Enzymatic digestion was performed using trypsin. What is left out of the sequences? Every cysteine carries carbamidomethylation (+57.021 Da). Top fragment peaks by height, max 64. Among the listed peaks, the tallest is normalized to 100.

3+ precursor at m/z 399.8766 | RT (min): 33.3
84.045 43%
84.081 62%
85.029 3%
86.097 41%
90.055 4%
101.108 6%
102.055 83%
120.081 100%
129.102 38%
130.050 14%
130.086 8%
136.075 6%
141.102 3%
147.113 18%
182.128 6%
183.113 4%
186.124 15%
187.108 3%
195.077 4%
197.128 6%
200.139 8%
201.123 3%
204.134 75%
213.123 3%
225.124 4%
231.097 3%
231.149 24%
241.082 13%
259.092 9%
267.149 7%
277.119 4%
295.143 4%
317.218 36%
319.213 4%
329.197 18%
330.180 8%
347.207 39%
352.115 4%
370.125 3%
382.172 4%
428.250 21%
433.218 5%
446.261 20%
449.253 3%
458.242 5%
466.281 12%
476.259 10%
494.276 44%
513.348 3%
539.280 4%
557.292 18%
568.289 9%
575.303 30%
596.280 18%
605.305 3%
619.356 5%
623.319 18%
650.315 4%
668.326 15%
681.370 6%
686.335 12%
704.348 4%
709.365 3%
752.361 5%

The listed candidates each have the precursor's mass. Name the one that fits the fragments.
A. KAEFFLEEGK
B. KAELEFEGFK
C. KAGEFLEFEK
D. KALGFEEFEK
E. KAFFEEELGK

E = KAFFEEELGK. The counts of b and y ions that match are 6 for A, 2 for B, 2 for C, 2 for D and 11 for E.

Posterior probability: 99%
Ions assigned: imm. E-H2O (84.045); imm. K-NH3 (84.081); imm. L/I (86.097); a1 (101.108); imm. E (102.055); imm. F (120.081); y1-H2O (129.102); y1-NH3 (130.086); y1 (147.113); b2-H2O (182.128); b2-NH3 (183.113); y2-H2O (186.124); y2-NH3 (187.108); b2 (200.139); y2 (204.134); internal EE-CO (231.097); internal EE-H2O (241.082); internal EE (259.092); internal FF-CO (267.149); internal FE (277.119); internal FF (295.143); y3 (317.218); a3 (319.213); b3-H2O (329.197); b3-NH3 (330.180); b3 (347.207); y4-H2O (428.250); y4 (446.261); a4 (466.281); b4 (494.276); y5-H2O (557.292); y5 (575.303); b5-H2O (605.305); b5 (623.319); y6-H2O (686.335); y6 (704.348); b6 (752.361)